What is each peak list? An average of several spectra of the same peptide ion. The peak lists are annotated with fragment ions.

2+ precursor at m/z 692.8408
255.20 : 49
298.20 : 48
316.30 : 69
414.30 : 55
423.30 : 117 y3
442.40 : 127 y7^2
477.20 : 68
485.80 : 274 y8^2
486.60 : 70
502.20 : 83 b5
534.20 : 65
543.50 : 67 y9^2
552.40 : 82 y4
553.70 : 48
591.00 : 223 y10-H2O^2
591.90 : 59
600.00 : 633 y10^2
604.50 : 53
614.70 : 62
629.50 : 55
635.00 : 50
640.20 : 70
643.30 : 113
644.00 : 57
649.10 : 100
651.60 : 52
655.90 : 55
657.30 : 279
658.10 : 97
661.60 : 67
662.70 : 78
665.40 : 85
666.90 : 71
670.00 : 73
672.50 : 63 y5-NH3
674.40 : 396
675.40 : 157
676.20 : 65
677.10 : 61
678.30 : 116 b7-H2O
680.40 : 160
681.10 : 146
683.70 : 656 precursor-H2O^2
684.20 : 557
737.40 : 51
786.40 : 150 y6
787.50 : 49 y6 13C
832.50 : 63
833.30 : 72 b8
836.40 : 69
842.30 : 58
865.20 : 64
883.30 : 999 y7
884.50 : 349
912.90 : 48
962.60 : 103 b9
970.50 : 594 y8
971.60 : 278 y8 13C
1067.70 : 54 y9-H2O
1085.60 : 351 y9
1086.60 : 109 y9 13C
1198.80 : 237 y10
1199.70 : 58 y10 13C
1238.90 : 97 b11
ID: SVLDSPPHEFEK
Match confidence: 0.99
Chemical formula: C62H93N15O21
Calculated mass: 1383.6670 Da
Cleavages seen: 8 of 11
From protein: Uncharacterized oxidoreductase C1739.08c (SPCC1739.08c, O74470)
Organism: Schizosaccharomyces pombe
Stretches of unproven order: S1-V2, P7-H8, F10-E11

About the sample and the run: Organism: Schizosaccharomyces pombe. Fragmentation = CID. Fragment masses are of low resolution, good to about 0.5 m/z.